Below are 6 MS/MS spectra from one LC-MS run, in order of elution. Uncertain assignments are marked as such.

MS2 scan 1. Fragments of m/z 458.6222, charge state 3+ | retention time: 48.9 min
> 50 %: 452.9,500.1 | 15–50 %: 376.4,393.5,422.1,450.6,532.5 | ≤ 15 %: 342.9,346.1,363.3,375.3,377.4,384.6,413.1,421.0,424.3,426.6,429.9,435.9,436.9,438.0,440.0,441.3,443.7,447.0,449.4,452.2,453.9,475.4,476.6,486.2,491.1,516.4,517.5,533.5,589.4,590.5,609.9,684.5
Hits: {"K[+229.1629]SAPATGGVK[+229.1629]": "45%", "[+229.1629]-KSAPATGGVK[+229.1629]": "35%"}
These differ only in where the modification sits.
Fragment assignments (top candidate): 376.4 = y1, 377.4 = y1 isotope, 393.5 = b6++, 422.1 = b7++, 429.9 = y7++, 441.3 = b8-H2O++, 450.6 = b8++, 452.9 = precursor-H2O+++, 475.4 = y2, 476.6 = y2 isotope, 491.1 = b9-H2O++, 500.1 = b9++, 516.4 = b3, 517.5 = b3 isotope, 532.5 = y3, 533.5 = y3 isotope, 589.4 = y4, 590.5 = y4 isotope, 684.5 = b5

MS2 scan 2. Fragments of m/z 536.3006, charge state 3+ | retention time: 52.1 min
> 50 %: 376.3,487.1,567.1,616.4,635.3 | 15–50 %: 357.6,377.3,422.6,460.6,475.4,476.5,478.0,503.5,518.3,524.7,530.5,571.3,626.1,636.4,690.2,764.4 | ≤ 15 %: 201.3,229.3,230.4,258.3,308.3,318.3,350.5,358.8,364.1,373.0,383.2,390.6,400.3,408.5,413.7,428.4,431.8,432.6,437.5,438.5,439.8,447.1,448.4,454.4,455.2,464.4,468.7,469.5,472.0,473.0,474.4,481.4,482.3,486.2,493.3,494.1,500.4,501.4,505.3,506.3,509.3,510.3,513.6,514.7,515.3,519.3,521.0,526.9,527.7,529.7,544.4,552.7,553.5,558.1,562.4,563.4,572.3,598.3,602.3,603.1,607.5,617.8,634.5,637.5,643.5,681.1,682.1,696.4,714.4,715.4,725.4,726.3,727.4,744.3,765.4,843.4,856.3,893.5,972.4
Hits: {"VEQK[+229.1629]EEC[+57.0215]VK[+229.1629]": "99%"}
Error: -0.1 ppm | Taxon: Mus musculus | Residues the ladder does not order: none
Fragment assignments: 318.3 = y3++, 357.6 = b4++, 376.3 = y1, 377.3 = y1 isotope, 422.6 = b5++, 460.6 = y7+++, 475.4 = y2, 476.5 = y2 isotope, 478.0 = b6-H2O++, 487.1 = b6++, 503.5 = y8+++, 530.5 = precursor-H2O+++, 567.1 = b7++, 616.4 = b8++, 626.1 = y6++, 635.3 = y3, 636.4 = y3 isotope, 690.2 = y7++, 714.4 = b4, 764.4 = y4, 765.4 = y4 isotope, 893.5 = y5

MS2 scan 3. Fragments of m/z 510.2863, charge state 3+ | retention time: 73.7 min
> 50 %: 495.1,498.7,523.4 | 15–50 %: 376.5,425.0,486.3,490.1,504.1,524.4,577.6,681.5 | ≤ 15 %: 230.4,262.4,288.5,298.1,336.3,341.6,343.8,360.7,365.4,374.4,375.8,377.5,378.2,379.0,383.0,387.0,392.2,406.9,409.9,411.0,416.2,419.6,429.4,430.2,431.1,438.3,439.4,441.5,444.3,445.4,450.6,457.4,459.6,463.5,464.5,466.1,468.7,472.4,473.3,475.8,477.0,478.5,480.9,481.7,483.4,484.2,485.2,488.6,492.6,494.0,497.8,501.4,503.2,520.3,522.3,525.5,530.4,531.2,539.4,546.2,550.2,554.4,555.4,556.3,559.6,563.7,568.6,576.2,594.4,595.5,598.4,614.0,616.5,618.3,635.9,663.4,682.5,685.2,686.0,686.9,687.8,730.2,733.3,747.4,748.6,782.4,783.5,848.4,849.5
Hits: {"EK[+229.1629]EMTSAFK[+229.1629]": "95%"}
Error: -0.1 ppm | Taxon: Mus musculus | Residues the ladder does not order: E1-E3
Fragment assignments: 374.4 = b4++, 376.5 = y1, 377.5 = y1 isotope, 392.2 = y5++, 425.0 = b5++, 457.4 = y6++, 468.7 = b6++, 504.1 = b7++, 523.4 = y2, 524.4 = y2 isotope, 577.6 = b8++, 594.4 = y3, 595.5 = y3 isotope, 616.5 = b3, 681.5 = y4, 682.5 = y4 isotope, 747.4 = b4, 748.6 = b4 isotope, 782.4 = y5, 783.5 = y5 isotope, 848.4 = b5, 849.5 = b5 isotope

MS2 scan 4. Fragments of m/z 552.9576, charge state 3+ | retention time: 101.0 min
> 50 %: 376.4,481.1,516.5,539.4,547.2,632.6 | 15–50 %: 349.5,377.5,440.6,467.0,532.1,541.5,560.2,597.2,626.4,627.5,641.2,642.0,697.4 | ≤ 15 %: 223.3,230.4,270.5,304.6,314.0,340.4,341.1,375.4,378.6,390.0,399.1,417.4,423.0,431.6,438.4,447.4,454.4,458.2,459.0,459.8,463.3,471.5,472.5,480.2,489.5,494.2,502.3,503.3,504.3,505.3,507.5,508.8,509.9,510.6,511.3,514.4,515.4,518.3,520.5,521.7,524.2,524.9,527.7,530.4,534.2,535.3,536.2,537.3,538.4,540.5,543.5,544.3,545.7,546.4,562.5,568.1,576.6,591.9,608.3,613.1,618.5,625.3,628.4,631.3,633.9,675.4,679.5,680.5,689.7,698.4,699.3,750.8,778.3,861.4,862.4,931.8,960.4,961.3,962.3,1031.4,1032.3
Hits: {"DFGHIQYVASYK[+229.1629]": "99%"}
Error: -0.0 ppm | Taxon: Mus musculus | Residues the ladder does not order: D1-I5, Q6-Y7
Fragment assignments: 314.0 = y3++, 349.5 = y4++ or b6++, 376.4 = y1, 377.5 = y1 isotope, 431.6 = b7++, 481.1 = b8++, 516.5 = b9++, 539.4 = y2, 540.5 = y2 isotope, 544.3 = y7++, 547.2 = precursor-H2O+++, 560.2 = b10++, 626.4 = y3, 627.5 = y3 isotope, 641.2 = b11++, 679.5 = y4-H2O, 680.5 = y4-H2O isotope, 697.4 = y4, 861.4 = b7, 862.4 = b7 isotope, 960.4 = b8, 961.3 = b8 isotope, 1031.4 = b9

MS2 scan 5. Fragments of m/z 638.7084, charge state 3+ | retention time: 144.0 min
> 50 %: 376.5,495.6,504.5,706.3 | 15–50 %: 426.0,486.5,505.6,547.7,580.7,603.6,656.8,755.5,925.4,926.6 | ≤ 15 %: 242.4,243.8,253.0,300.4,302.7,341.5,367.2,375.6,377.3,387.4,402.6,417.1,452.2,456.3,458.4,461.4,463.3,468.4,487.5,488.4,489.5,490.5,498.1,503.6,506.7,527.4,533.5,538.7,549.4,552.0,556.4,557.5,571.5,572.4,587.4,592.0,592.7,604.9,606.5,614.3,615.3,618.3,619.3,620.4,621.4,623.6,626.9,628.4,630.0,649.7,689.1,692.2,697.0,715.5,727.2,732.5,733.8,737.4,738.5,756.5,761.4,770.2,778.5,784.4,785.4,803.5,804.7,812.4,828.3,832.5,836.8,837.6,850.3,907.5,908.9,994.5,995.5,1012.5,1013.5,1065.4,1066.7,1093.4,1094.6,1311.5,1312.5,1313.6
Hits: {"LQVDSLVGLSVAEVQK[+229.1629]": "99%"}
Error: -0.1 ppm | Taxon: Mus musculus | Residues the ladder does not order: L1-D4, S5-L6
Fragment assignments: 376.5 = y1, 377.3 = y1 isotope, 456.3 = b4, 486.5 = y2-H2O, 495.6 = y7++, 498.1 = b10-H2O++, 504.5 = y2, 505.6 = y2 isotope, 547.7 = b11-H2O++, 552.0 = y8++, 580.7 = y9++, 592.0 = b12++, 603.6 = y3, 630.0 = y10++, 656.8 = b13++, 706.3 = b14++, 732.5 = y4, 755.5 = b7, 756.5 = b7 isotope, 770.2 = b15++, 803.5 = y5, 804.7 = y5 isotope, 812.4 = b8, 828.3 = y14-H2O++, 925.4 = b9, 1012.5 = b10, 1013.5 = b10 isotope

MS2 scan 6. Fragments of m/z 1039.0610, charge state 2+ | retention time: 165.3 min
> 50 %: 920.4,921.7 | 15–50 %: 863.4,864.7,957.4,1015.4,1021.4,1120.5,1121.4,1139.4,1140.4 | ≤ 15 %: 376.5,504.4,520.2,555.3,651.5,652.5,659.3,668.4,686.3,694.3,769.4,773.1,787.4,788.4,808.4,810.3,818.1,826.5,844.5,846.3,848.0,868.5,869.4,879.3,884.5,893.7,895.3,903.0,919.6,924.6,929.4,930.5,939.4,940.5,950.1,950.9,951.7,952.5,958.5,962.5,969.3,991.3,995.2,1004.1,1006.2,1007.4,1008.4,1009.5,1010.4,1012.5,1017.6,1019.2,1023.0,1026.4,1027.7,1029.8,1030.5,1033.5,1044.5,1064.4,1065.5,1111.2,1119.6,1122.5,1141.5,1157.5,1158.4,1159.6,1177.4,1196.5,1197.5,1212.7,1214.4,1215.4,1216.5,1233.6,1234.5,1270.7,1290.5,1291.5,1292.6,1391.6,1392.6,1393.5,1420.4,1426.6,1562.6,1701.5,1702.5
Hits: {"SWIEGLTGLSIGPDFQK[+229.1629]": "99%"}
Error: -1.0 ppm | Taxon: Mus musculus | Residues the ladder does not order: S1-L6, P13-D14, Q16-K17
Fragment assignments: 504.4 = y2, 555.3 = b5-H2O, 651.5 = y3, 652.5 = y3 isotope, 668.4 = b6-H2O, 686.3 = b6, 769.4 = b7-H2O, 787.4 = b7, 844.5 = b8, 846.3 = y5-NH3 or y14++, 863.4 = y5, 920.4 = y6, 939.4 = b9-H2O, 957.4 = b9, 958.5 = b9 isotope, 1015.4 = y7-H2O, 1026.4 = b10-H2O, 1033.5 = y7, 1044.5 = b10, 1120.5 = y8, 1139.4 = b11-H2O, 1157.5 = b11, 1196.5 = b12-H2O, 1214.4 = b12, 1215.4 = b12 isotope, 1233.6 = y9, 1290.5 = y10, 1391.6 = y11, 1392.6 = y11 isotope, 1426.6 = b14

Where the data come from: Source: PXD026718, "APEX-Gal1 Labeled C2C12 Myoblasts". Species of origin: Mus musculus. Lysate methanol-precipitated, dissolved in urea, reduced with TCEP, alkylated with iodoacetamide, biotinylated proteins enriched on streptavidin beads, trypsin digested, TMT labeled and pooled; EASY PepMap RSLC C18 nanoLC on Orbitrap Fusion Tribrid. Sample details: strain: C2C12; material: myoblast cells; treatment: APEX-galectin-1 proximity labeling; extract: streptavidin enrichment of biotinylated proteins. Protein cleavage by trypsin. Which instrument and fragmentation? Orbitrap Fusion and CID. Fragments were measured at unit resolution, so match them within 0.5 m/z.